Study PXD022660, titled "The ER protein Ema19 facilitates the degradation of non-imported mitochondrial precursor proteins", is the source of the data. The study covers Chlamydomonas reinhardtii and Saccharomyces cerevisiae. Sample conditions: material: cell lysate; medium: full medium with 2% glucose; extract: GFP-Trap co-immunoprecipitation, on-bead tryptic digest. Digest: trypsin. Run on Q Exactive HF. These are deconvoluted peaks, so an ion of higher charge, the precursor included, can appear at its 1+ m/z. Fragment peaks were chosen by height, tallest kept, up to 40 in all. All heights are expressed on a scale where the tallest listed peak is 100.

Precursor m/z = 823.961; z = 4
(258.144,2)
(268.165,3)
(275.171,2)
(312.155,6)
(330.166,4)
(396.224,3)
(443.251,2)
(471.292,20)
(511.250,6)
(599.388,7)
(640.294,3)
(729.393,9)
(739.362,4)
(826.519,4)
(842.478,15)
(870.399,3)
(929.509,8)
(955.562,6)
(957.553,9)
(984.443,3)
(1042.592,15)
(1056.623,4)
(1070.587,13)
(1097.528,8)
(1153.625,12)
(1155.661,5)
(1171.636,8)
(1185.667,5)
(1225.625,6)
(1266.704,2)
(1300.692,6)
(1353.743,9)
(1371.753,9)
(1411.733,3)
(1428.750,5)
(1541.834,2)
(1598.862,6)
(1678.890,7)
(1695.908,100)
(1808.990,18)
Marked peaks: 275.171 (y2 +QK) | 471.292 (y4 +PV) | 599.388 (y5 +K) | 826.519 (y7 +NI) | 957.553 (y8 +M) | 1056.623 (y9 +V) | 1185.667 (y10 +E) | 1300.692 (y11 +D) | 1428.750 (y12 +Q) | 1541.834 (y13 +L) | 1598.862 (y14 +G) | 1695.908 (y15 +P) | 1808.990 (y16 +L) | 929.509 (b8) | 1042.592 (b9 +I) | 1371.753 (b12 +IDT) | 258.144 (y2-NH3) | 1411.733 (y12-NH3) | 1678.890 (y15-NH3) | 1353.743 (b12-H2O) | 268.165 (internal LPG) | 312.155 (internal IDT-H2O) | 330.166 (internal IDT) | 396.224 (internal PGLQ) | 443.251 (internal IIDT) | 511.250 (internal PGLQD) | 640.294 (internal PGLQDE) | 729.393 (internal PVKEFQ)
Ranking:
* SLPVKEFQIIDTLLPGLQDEVMNIKPVQK [high, 99%]
PTMs: none
Elemental formula: C150H250N36O44S
Calculated mass: 3291.8152 Da
Share of listed intensity explained: 77%
Source protein: Small ribosomal subunit protein uS5 (RPS2, P25443)
Species: Saccharomyces cerevisiae
Peptide ends: one end was not made by the enzyme
Order not fixed by the main ion series: S1-Q8, I10-T12, N23-I24, P26-V27, Q28-K29